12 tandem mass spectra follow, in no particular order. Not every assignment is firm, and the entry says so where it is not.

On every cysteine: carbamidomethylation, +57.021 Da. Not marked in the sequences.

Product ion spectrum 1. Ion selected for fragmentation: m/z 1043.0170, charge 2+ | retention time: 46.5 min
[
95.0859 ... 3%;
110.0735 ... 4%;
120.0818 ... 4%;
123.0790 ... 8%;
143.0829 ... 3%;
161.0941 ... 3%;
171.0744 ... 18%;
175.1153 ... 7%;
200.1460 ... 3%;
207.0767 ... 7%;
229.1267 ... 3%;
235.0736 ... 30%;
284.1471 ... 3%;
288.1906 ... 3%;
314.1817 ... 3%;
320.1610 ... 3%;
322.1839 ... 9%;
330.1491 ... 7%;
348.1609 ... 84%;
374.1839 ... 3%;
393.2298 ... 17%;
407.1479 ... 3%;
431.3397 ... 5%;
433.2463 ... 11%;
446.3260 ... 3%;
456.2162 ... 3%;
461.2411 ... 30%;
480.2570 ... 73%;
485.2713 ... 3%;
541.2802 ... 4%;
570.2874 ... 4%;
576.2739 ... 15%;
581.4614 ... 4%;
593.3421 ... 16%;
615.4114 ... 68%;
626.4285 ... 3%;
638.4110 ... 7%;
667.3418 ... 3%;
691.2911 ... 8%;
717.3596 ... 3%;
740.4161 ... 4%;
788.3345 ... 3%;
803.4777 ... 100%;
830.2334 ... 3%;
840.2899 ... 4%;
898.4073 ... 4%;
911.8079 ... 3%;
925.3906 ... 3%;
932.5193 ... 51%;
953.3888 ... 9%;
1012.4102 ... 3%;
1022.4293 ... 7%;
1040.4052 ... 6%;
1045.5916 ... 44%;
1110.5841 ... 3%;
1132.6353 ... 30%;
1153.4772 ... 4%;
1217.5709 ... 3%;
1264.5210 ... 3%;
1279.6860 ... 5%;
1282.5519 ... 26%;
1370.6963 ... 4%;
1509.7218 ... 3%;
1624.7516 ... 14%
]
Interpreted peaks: 322.1839 y(2) +FR, 393.2298 y(3) +A, 480.2570 y(4) +S, 593.3421 y(5) +I, 803.4777 y(7) +PL, 932.5193 y(8) +E, 1045.5916 y(9) +L, 1132.6353 y(10) +S, 1279.6860 y(11) +F, 235.0736 b(2) +M(ox)S, 348.1609 b(3) +L, 461.2411 b(4) +I, 576.2739 b(5) +D, 691.2911 b(6) +D, 953.3888 b(8) +DF, 1040.4052 b(9) +S, 1282.5519 b(11) +LE, 171.0744 b(2)-CH4SO, 330.1491 b(3)-H2O, 1022.4293 b(9)-H2O, 1264.5210 b(11)-H2O, 207.0767 a(2), 320.1610 a(3), 433.2463 a(4), 925.3906 a(8), 120.0818 imm. F
Plausible peptides:
* M(ox)SLIDDDFSLEPLISAFR	99%
Species: Homo sapiens

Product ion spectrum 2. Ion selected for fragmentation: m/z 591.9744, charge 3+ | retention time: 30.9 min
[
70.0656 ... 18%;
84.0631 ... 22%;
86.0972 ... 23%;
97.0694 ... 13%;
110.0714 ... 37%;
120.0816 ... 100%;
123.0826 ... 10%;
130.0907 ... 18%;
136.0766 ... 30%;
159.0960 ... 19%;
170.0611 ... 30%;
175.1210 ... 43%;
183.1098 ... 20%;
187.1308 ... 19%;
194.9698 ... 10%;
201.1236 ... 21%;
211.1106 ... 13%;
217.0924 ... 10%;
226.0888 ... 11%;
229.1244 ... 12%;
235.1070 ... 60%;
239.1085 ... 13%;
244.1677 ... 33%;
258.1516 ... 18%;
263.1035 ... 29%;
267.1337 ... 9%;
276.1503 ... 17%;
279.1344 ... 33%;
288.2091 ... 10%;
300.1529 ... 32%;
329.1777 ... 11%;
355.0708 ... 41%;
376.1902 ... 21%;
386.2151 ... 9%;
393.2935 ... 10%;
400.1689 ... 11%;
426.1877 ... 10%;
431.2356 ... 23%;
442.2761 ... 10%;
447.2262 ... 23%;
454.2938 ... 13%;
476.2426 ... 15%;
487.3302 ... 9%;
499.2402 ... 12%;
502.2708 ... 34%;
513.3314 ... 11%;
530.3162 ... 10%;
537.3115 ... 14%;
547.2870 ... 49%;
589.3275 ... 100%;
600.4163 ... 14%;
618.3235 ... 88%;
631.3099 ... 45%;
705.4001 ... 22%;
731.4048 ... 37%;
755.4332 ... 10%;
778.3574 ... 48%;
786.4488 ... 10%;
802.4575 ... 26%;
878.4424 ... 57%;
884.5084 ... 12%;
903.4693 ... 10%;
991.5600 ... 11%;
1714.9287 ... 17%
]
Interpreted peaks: 175.1210 y(1) +R, 431.2356 y(4) +NAA, 502.2708 y(5) +A, 631.3099 y(6) +E, 778.3574 y(7) +M(ox), 454.2938 b(4), 86.0972 imm. L/I
Plausible peptides:
* LIINELSNVM(ox)EANAAR	90%
Species: Homo sapiens

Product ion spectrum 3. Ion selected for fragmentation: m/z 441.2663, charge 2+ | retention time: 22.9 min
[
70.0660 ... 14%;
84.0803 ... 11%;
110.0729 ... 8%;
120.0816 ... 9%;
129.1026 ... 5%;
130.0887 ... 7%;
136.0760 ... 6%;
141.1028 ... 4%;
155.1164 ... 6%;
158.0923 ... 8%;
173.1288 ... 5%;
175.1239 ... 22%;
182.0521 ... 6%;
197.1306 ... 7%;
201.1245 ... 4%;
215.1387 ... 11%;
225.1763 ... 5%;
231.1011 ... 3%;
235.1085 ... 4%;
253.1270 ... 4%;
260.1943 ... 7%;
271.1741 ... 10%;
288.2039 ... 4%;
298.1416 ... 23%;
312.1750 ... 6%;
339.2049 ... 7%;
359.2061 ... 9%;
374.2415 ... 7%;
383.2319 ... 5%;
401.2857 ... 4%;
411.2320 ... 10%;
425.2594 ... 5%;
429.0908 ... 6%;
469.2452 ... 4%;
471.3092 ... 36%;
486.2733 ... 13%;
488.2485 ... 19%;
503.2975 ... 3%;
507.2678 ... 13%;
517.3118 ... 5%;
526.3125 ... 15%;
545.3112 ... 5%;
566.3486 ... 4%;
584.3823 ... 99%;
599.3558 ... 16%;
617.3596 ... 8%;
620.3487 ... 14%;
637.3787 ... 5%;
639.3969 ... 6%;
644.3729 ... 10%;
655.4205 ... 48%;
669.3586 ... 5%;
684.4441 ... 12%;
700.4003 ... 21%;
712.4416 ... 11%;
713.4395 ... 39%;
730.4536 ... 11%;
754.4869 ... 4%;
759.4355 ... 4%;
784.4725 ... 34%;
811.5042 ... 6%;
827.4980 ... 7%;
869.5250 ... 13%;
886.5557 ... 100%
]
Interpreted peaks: 471.3092 y(4), 584.3823 y(5) +L, 655.4205 y(6) +A, 298.1416 b(3) +EPA, 411.2320 b(4) +L, 129.1026 y(1)-H2O, 130.0887 y(1)-NH3, 201.1245 y(2)-NH3, 359.2061 b(7)-H2O++, 383.2319 a(4), 70.0660 imm. P, 84.0803 imm. K-NH3
Plausible peptides:
* EPALRPAK	40%
* ELITLHR	30%
More than one sequence is compatible with the scan.

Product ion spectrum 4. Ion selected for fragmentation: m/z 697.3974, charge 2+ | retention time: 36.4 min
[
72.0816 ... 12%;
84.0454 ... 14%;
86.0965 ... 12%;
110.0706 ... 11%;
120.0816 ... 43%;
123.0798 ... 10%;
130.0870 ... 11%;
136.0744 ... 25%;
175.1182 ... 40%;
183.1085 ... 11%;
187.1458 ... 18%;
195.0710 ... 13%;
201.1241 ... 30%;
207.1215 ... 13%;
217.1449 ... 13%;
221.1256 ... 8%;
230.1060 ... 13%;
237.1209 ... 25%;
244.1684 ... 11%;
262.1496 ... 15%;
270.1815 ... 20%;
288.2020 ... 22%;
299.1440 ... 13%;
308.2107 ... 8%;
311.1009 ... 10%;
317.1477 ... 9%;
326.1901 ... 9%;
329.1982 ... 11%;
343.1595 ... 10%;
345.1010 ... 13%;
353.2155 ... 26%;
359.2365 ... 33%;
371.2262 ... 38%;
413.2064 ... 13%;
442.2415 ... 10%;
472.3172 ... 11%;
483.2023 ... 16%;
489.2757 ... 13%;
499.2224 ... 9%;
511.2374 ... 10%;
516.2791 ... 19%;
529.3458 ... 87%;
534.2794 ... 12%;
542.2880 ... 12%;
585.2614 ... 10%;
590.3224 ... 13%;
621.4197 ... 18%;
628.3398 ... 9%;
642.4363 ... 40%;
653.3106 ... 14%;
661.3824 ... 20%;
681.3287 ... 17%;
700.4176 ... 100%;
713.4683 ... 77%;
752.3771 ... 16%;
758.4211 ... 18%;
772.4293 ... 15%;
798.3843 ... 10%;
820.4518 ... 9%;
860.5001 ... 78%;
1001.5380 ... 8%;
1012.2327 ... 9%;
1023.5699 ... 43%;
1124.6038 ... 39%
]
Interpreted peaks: 175.1182 y(1) +R, 288.2020 y(2) +L, 359.2365 y(3) +A, 472.3172 y(4) +L, 529.3458 y(5) +G, 642.4363 y(6) +L, 713.4683 y(7) +A, 860.5001 y(8) +M(ox), 1023.5699 y(9) +Y, 1124.6038 y(10) +T, 270.1815 b(3) +GLV, 371.2262 b(4) +T, 681.3287 b(6) +YM(ox), 752.3771 b(7) +A, 353.2155 b(4)-H2O, 516.2791 b(5)-H2O, 201.1241 internal VT, 72.0816 imm. V, 86.0965 imm. L/I, 136.0744 imm. Y
Plausible peptides:
* GLVTYM(ox)ALGLALR	99%
Species: Homo sapiens

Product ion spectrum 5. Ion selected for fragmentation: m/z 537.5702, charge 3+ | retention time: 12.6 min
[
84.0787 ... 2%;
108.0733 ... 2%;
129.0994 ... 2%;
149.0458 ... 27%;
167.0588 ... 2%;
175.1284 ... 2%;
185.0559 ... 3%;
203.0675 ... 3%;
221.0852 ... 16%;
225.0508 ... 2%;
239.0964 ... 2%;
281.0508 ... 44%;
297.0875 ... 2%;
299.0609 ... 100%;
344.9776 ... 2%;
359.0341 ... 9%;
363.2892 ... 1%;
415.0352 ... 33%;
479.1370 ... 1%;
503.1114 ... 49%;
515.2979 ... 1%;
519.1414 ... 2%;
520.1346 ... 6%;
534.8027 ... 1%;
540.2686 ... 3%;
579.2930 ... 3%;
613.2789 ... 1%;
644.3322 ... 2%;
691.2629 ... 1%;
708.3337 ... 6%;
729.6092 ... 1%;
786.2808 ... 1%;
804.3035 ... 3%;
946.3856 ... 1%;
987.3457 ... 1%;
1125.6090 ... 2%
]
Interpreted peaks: 579.2930 y(4), 708.3337 y(5) +E, 804.3035 b(7), 644.3322 y(5)-CH4SO, 786.2808 b(7)-H2O, 203.0675 a(2)
Plausible peptides:
* DDDQKDSVEEM(ox)RK	90%
Species: Homo sapiens

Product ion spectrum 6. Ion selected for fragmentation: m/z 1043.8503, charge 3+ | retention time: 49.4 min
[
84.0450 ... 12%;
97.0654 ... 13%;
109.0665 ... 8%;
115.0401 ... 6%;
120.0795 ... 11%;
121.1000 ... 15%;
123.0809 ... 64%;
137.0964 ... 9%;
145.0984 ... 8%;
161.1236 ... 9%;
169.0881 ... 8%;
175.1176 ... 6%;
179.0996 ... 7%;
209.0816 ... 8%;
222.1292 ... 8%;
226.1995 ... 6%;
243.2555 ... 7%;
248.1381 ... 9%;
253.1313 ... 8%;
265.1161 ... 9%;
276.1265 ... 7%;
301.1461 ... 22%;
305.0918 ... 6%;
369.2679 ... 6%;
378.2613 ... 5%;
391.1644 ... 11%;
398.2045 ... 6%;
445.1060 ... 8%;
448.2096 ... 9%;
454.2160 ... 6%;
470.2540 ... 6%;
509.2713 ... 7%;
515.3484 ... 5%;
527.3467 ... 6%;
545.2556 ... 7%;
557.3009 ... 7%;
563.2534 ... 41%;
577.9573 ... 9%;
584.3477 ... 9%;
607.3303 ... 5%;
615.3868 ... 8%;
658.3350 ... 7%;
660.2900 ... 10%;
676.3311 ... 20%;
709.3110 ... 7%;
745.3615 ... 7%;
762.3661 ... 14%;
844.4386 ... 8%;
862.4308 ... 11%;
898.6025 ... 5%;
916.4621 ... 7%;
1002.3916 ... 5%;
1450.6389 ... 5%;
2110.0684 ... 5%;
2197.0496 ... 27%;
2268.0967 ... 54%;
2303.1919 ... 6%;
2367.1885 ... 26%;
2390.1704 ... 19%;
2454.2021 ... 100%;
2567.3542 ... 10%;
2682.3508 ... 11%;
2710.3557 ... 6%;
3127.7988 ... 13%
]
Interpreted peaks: 175.1176 y(1) +R, 2110.0684 y(18), 2197.0496 y(19) +S, 2268.0967 y(20) +A, 2367.1885 y(21) +V, 2454.2021 y(22) +S, 2567.3542 y(23) +I, 2682.3508 y(24) +D, 301.1461 b(3) +TAQ, 563.2534 b(5) +FD, 676.3311 b(6) +I, 862.4308 b(8) +SV, 2303.1919 y(21)-CH4SO, 745.3615 b(7)-H2O, 2390.1704 b(23)-H2O, 145.0984 a(2), 391.1644 internal QFD, 84.0450 imm. E-H2O, 120.0795 imm. F
Plausible peptides:
* TAQFDISVASEIM(ox)AVLALTTSLEDM(ox)RER	90%
Species: Homo sapiens

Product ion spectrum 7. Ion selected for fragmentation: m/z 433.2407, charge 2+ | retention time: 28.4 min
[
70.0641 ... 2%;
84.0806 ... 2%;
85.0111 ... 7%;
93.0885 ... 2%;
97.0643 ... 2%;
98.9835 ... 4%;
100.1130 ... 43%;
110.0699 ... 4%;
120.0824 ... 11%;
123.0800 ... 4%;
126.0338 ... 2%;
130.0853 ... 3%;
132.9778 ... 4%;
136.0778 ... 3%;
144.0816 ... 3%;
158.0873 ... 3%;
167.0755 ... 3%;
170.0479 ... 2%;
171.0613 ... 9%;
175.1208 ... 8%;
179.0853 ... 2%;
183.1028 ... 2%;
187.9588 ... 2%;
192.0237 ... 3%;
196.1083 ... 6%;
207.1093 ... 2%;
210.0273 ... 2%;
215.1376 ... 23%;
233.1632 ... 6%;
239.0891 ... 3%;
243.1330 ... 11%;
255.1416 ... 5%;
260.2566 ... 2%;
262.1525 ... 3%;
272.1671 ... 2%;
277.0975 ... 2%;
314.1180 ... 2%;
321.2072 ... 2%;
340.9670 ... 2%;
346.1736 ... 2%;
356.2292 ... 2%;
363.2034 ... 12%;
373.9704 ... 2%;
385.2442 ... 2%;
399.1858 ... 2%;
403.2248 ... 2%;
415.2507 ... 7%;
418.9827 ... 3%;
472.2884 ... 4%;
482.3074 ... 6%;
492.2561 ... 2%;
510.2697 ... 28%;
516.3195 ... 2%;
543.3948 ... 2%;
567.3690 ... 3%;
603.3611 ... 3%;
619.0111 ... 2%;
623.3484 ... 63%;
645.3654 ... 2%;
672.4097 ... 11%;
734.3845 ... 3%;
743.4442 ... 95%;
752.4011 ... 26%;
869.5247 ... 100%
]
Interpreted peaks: 175.1208 y(1) +R, 262.1525 y(2) +S, 363.2034 y(3) +T, 510.2697 y(4) +F, 623.3484 y(5) +L, 752.4011 y(6) +E, 243.1330 b(2) +LE, 346.1736 y(3)-NH3, 492.2561 y(4)-H2O, 734.3845 y(6)-H2O, 215.1376 a(2), 120.0824 imm. F
Plausible peptides:
* LELFTSR	99%

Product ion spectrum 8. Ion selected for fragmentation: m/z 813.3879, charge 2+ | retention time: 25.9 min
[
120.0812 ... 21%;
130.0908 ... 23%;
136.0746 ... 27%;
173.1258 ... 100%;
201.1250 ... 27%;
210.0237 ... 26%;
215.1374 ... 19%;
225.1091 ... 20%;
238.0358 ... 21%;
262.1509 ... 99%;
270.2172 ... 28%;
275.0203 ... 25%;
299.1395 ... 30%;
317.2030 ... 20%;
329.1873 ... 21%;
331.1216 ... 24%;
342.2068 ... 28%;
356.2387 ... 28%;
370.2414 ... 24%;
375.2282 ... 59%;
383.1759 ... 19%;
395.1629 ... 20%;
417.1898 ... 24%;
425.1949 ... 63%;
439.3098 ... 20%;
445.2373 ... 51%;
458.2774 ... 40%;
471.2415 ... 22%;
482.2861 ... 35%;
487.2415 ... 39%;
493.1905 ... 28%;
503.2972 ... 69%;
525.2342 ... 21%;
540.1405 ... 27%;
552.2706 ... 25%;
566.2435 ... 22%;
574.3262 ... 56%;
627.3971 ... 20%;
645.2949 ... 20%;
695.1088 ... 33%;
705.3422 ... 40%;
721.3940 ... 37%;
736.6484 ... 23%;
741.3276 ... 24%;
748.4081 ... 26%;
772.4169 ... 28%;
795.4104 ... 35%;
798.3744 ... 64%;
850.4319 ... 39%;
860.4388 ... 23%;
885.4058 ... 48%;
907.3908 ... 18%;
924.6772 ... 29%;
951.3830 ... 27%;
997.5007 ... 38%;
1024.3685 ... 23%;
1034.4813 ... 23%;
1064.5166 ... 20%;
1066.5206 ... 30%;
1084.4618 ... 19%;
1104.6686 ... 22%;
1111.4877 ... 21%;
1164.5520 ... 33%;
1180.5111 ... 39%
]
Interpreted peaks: 262.1509 y(2) +SR, 375.2282 y(3) +I, 503.2972 y(4) +Q, 574.3262 y(5) +A, 721.3940 y(6) +F, 850.4319 y(7) +E, 120.0812 imm. F
Plausible peptides:
* ALTDNNM(ox)EFAQISR	90%
Species: Homo sapiens

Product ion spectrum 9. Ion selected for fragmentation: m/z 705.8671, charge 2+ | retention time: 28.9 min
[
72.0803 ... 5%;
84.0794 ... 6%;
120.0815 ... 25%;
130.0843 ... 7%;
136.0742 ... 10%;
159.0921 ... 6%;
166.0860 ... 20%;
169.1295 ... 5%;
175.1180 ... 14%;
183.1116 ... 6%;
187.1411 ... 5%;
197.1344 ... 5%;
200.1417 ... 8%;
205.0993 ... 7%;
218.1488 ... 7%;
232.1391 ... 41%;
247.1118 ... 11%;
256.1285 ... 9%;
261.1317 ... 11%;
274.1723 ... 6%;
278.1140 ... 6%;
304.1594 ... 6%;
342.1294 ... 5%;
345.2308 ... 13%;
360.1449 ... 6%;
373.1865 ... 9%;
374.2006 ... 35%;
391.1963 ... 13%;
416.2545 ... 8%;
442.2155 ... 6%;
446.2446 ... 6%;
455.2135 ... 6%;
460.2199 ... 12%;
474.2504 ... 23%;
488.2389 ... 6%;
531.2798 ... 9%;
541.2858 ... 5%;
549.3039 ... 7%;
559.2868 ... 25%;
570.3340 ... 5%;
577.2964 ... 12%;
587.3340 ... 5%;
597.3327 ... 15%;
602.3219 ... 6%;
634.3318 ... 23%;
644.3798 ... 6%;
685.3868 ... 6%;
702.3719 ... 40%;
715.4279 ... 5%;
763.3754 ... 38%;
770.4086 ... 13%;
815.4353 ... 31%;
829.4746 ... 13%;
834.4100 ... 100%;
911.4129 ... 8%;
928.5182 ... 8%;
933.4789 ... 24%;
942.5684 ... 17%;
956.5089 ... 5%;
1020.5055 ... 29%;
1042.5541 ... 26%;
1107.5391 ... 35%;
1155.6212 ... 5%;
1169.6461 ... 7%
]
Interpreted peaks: 175.1180 y(1) +R, 232.1391 y(2) +G, 416.2545 y(4) +AL, 634.3318 y(6) +AM(ox), 763.3754 y(7) +E, 834.4100 y(8) +A, 933.4789 y(9) +V, 1020.5055 y(10) +S, 1107.5391 y(11) +S, 205.0993 b(2) +FG, 391.1963 b(4) +VS, 577.2964 b(6) +SV, 570.3340 y(6)-CH4SO, 770.4086 y(8)-CH4SO, 956.5089 y(10)-CH4SO, 373.1865 b(4)-H2O, 460.2199 b(5)-H2O, 559.2868 b(6)-H2O, 549.3039 a(6), 72.0803 imm. V, 120.0815 imm. F
Plausible peptides:
* FGVSSVAEAM(ox)ALGR	99%
Species: Homo sapiens

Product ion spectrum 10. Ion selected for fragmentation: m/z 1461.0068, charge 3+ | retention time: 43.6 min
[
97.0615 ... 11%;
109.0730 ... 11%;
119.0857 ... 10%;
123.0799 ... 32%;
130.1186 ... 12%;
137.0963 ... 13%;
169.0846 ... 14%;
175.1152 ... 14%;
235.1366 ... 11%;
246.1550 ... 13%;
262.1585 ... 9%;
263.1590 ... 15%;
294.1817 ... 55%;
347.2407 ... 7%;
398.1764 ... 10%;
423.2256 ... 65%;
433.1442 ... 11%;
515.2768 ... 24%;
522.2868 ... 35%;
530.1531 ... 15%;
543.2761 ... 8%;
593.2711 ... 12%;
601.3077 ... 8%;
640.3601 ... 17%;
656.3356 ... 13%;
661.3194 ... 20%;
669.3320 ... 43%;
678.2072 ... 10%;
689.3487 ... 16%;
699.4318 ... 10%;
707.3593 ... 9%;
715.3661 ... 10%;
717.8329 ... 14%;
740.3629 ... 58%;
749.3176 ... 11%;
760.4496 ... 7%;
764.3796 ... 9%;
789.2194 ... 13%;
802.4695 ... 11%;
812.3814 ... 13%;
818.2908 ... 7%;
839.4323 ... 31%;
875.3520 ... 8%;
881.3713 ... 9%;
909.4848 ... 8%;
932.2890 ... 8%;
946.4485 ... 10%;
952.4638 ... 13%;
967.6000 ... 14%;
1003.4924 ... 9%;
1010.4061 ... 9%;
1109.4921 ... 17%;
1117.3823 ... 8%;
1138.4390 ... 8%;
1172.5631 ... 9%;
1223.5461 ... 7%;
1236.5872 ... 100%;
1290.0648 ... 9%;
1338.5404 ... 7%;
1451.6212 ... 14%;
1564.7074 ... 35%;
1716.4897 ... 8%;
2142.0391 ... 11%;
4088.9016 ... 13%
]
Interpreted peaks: 294.1817 y(2) +FK, 423.2256 y(3) +E, 522.2868 y(4) +V, 669.3320 y(5) +M(ox), 740.3629 y(6) +A, 839.4323 y(7) +V, 1236.5872 y(11), 881.3713 b(7), 1010.4061 b(8) +E, 1109.4921 b(9) +V, 1338.5404 b(11) +ND, 1451.6212 b(12) +I, 1564.7074 b(13) +I
Plausible peptides:
* YREEDTSEVNDIITTFDSIVGTNCQEQPGDQVAM(ox)VEFK	90%
Species: Homo sapiens

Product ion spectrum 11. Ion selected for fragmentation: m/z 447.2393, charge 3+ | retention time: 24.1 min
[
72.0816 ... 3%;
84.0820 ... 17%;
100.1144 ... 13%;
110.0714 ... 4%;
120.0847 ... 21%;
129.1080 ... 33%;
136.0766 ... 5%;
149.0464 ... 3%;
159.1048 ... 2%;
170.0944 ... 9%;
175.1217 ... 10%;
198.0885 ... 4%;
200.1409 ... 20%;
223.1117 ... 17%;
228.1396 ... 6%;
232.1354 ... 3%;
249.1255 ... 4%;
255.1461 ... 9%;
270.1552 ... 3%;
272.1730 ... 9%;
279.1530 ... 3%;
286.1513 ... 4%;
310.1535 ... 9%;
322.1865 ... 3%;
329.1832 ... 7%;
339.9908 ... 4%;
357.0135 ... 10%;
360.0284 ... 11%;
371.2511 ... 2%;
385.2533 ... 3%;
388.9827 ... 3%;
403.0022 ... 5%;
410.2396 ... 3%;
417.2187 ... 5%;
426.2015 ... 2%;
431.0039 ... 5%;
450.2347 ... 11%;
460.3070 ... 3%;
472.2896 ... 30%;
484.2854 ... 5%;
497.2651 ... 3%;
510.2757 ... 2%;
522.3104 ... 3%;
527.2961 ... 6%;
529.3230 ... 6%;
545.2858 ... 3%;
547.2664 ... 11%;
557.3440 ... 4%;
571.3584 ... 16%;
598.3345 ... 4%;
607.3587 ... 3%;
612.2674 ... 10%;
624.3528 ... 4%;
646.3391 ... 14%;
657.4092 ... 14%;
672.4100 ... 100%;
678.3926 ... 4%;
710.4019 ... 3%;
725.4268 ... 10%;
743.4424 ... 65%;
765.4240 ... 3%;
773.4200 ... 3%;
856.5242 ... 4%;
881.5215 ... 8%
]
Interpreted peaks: 175.1217 y(1) +R, 272.1730 y(2) +P, 510.2757 y(4) +HT, 279.1530 b(2) +(ac)-VH, 270.1552 b(4)++ +FL, 773.4200 b(6) +HP, 255.1461 y(2)-NH3, 646.3391 y(6)-H2O, 72.0816 imm. V, 110.0714 imm. H, 120.0847 imm. F
Plausible peptides:
* (ac)-VHFLHPGHTPR	65%

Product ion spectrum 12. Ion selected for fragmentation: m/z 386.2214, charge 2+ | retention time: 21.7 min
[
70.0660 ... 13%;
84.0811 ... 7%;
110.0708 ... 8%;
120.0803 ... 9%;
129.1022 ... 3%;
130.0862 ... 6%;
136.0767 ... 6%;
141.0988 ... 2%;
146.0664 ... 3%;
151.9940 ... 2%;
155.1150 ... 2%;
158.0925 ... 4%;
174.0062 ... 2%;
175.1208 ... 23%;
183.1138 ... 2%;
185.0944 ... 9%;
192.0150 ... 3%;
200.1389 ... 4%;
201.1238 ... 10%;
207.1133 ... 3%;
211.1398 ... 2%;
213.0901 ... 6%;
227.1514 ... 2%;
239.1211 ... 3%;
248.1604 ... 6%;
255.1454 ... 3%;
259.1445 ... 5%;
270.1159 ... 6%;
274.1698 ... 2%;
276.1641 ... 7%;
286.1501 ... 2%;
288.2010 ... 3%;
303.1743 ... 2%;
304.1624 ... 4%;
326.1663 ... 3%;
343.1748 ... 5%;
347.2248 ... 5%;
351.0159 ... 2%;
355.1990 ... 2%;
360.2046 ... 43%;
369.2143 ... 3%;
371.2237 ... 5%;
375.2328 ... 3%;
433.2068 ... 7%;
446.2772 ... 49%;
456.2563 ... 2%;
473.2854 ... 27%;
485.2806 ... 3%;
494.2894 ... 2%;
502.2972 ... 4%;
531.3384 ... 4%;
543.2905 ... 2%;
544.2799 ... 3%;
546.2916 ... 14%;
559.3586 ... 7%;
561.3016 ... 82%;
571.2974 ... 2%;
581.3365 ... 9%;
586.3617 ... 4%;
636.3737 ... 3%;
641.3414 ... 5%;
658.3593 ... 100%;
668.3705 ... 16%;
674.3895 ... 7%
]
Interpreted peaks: 175.1208 y(1) +R, 276.1641 y(2) +T, 446.2772 y(4) +GL, 561.3016 y(5) +D, 658.3593 y(6) +P, 326.1663 b(3) +LPD, 158.0925 y(1)-NH3, 259.1445 y(2)-NH3, 543.2905 y(5)-H2O, 544.2799 y(5)-NH3, 641.3414 y(6)-NH3, 185.0944 internal PD-CO, 213.0901 internal PD, 70.0660 imm. P
Plausible peptides:
* LPDGLTR	80%

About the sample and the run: The material is from Homo sapiens. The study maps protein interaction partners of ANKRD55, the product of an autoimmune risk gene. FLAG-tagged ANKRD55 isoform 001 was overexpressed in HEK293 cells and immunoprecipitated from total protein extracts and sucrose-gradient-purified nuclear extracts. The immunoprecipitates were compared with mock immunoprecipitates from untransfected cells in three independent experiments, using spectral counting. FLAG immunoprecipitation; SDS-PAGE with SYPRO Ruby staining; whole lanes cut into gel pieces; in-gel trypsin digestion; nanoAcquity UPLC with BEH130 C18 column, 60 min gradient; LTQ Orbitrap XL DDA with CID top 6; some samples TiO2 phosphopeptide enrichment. Sample conditions: strain: HEK293; material: cells; genotype: overexpression of FLAG-ANKRD55 isoform 001; extract: total protein extract, FLAG immunoprecipitate; method: nanoLC-MS/MS, LTQ Orbitrap XL, DDA CID. The proteins underwent trypsin digestion. Ions fragmented via CID.